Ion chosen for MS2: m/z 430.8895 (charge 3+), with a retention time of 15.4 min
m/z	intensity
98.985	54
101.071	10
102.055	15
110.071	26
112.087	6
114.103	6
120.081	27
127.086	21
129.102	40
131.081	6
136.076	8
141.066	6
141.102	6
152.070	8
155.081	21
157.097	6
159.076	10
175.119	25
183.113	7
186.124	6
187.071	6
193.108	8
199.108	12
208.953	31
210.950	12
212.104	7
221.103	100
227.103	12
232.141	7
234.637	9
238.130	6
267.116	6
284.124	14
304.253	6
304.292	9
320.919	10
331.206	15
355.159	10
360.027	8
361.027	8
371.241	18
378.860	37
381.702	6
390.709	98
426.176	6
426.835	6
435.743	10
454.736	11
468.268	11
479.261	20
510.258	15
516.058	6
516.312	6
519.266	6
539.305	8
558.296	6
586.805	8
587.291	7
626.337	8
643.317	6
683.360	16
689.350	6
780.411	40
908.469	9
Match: VGPEGAPGSAHGVR
Conf.: near certain, 99%
Lower-ranked matches: n/a
PTMs: none | Theoretical neutral mass: 1289.6476 Da | Mass error: -0.8 ppm | Intensity explained: 44% | Cleavages seen: 9 of 13 | Organism: Toxoplasma gondii | Neutral mass: 1289.647 Da
Explained peaks:
102.055	Imm-E
110.071	Imm-H
112.087	Imm-R-NH3
129.102	a2+
157.097	b2+
175.119	y1+
234.637	y4++
284.124	int. GPE
331.206	y3+
355.159	int. PEGA
378.860	y12+++
381.702	y8-H2O++
390.709	y8++
454.736	y10++
468.268	y4+
510.258	y11-H2O++
539.305	y5+
587.291	y13-H2O++
626.337	y6+
683.360	y7+
780.411	y8+
908.469	y10+

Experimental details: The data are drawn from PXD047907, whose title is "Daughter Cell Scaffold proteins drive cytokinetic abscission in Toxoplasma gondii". The sample was taken from Toxoplasma gondii GT1. Conditions of this sample: material: tachyzoites. Proteins were subjected to digestion with trypsin. The spectra were recorded on Q Exactive.